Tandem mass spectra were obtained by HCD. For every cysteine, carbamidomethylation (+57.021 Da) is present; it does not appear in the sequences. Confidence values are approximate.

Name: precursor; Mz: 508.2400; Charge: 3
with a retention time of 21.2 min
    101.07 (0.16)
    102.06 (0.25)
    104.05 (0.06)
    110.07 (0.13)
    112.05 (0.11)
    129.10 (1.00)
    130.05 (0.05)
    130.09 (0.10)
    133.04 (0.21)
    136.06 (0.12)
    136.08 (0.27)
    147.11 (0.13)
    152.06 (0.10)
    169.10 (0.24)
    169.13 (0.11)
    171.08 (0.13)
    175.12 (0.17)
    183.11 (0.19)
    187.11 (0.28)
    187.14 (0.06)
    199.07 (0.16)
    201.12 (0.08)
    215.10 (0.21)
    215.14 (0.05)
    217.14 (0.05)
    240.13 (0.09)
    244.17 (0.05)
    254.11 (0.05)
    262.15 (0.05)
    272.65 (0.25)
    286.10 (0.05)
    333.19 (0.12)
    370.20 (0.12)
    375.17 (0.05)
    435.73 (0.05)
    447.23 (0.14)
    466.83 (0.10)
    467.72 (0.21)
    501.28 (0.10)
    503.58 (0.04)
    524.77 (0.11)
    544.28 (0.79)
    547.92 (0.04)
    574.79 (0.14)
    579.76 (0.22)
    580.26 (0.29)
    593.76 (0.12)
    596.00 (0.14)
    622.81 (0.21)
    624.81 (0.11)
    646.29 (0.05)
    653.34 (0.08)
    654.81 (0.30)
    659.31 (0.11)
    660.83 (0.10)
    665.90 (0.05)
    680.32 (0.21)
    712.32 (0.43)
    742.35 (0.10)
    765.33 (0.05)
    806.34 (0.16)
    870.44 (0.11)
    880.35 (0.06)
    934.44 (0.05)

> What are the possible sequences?
1. VDCTIKM[+15.9949]DPNTGR - 0.99

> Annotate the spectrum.
175.12,y1
333.19,y3
447.23,y4
544.28,y5
272.65,y5++
659.31,y6
806.34,y7
934.44,y8
467.72,y8++
574.79,y10++
654.81,y11++
712.32,y12++
215.10,b2
742.35,y7-CH4SO
870.44,y8-CH4SO
435.73,y8-CH4SO++
622.81,y11-CH4SO++
680.32,y12-CH4SO++
187.11,a2
375.17,int CTI
104.05,imm(M)
133.04,imm(C(cam))

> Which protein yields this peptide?
Heterogeneous nuclear ribonucleoprotein A/B (HNRNPAB, Q99729), residues 96 to 108.

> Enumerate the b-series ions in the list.
b2.